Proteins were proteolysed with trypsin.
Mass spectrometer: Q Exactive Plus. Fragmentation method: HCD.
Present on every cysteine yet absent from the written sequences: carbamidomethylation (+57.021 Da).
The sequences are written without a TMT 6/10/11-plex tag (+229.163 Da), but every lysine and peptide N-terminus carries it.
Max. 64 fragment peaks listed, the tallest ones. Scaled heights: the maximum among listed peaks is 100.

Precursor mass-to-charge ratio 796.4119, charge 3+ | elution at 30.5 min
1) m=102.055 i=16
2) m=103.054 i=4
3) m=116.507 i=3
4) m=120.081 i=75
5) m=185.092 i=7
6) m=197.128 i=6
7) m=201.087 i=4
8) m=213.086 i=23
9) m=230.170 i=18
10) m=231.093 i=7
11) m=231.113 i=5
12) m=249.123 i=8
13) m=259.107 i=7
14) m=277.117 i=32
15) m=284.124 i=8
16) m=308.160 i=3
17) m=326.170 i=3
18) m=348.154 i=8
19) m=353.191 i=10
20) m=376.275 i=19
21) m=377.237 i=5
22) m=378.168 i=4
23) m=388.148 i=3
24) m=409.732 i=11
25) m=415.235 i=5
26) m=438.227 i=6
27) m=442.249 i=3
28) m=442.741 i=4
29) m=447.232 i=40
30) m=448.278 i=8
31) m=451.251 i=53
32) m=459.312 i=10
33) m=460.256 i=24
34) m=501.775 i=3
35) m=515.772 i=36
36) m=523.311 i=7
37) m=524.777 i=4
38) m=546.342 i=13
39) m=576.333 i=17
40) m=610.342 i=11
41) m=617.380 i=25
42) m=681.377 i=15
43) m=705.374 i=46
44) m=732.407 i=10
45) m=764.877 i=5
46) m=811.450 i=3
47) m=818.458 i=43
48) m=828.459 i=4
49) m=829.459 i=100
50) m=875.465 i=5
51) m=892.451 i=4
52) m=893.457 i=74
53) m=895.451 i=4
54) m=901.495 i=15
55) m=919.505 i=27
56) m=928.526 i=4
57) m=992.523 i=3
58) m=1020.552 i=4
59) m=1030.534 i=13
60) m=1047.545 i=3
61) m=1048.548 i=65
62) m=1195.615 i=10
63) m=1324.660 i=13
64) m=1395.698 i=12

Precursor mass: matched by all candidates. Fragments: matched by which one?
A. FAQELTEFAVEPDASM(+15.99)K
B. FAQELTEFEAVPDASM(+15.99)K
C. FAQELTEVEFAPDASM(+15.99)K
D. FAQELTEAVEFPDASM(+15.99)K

Option B, FAQELTEFEAVPDASM(+15.99)K. How many b and y ions match? 14 for A, 17 for B, 13 for C and 13 for D.

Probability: 99%
Ions assigned: E immonium = 102.055; F immonium = 120.081; internal PD-CO = 185.092; internal VP = 197.128; internal EA = 201.087; internal PD = 213.086; intact tag = 230.170; internal EF-CO = 249.123; internal EF-H2O = 259.107; internal EF = 277.117; internal PDA = 284.124; internal FEA = 348.154; y1+ = 376.275; b1+ = 377.237; internal TEF = 378.168; y6-CH4SO++ = 415.235; y6-H2O++ = 438.227; y6++ = 447.232; b2+ = 448.278; y2-CH4SO+ = 459.312; y2+ = 523.311; y3-CH4SO+ = 546.342; b3+ = 576.333; y3+ = 610.342; y4-CH4SO+ = 617.380; y4+ = 681.377; b4+ = 705.374; y5-CH4SO+ = 732.407; b5+ = 818.458; y6-CH4SO+ = 829.459; y6+ = 893.457; b6-H2O+ = 901.495; b6+ = 919.505; y7-CH4SO+ = 928.526; y7+ = 992.523; a7+ = 1020.552; b7-H2O+ = 1030.534; b7+ = 1048.548; b8+ = 1195.615; b9+ = 1324.660; b10+ = 1395.698